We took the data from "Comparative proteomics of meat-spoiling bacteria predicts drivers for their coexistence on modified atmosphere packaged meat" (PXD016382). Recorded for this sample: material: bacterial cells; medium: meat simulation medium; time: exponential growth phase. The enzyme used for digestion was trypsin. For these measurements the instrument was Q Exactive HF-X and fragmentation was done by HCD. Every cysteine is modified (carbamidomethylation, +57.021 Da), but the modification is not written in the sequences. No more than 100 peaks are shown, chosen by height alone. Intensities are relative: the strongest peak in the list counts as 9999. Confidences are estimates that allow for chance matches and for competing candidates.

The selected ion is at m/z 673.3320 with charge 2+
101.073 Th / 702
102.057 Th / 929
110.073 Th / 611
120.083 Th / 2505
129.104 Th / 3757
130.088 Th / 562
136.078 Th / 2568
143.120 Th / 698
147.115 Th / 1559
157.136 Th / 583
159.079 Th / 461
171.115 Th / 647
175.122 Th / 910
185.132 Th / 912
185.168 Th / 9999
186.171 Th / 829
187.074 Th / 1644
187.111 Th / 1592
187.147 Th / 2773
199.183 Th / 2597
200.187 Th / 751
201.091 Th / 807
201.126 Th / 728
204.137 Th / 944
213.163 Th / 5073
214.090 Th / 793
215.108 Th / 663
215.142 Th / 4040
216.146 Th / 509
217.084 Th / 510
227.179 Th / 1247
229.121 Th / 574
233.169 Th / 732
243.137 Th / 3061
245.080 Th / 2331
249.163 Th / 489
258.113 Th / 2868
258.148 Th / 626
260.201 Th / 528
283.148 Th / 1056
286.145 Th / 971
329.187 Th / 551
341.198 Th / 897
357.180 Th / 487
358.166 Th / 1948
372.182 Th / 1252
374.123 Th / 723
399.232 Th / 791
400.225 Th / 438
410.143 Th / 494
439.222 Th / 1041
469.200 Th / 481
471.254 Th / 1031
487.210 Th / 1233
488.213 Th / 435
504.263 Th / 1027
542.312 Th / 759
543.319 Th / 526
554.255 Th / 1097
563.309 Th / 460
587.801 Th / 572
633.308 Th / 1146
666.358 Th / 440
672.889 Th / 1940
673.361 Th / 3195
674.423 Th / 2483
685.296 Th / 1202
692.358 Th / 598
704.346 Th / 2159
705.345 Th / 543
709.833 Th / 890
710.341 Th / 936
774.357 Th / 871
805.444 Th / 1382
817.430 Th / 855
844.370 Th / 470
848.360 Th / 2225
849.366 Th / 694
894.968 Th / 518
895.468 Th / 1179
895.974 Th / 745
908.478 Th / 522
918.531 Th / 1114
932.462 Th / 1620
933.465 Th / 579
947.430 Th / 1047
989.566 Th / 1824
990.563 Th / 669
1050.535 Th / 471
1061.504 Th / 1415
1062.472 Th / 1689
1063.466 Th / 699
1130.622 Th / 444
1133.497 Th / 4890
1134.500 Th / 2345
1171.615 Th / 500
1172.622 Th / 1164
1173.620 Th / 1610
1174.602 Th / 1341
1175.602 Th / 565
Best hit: LVADVYMDYEK
Conf.: 0.99
Modified residues: none
Formula: C61H92N12O20S
Calculated monoisotopic mass: 1344.6272 Da
Share of listed intensity explained: 33%
Cleavages seen: 7 of 10
Protein match: ATP-dependent DNA helicase (pcrA, A0A2X0S2N2)
Measured neutral mass: 1344.649 Da
Assignments: 147.115 -> y1, 439.222 -> y3, 554.255 -> y4, 685.296 -> y5, 848.360 -> y6, 947.430 -> y7, 1133.497 -> y9, 213.163 -> b2, 399.232 -> b4, 129.104 -> y1-H2O, 130.088 -> y1-NH3, 258.148 -> y2-H2O, 185.168 -> a2, 286.145 -> int(VAD), 410.143 -> int(YMD), 102.057 -> immonium E, 136.078 -> immonium Y, 186.171 -> a2 isotope, 849.366 -> y6 isotope, 1134.500 -> y9 isotope
Likely co-fragmented peptide: GEAVAIIETTDVK [z=2] - 187.074 -> b2, 258.113 -> b3, 357.180 -> b4, 563.309 -> y5, 692.358 -> y6, 805.444 -> y7, 918.531 -> y8, 989.566 -> y9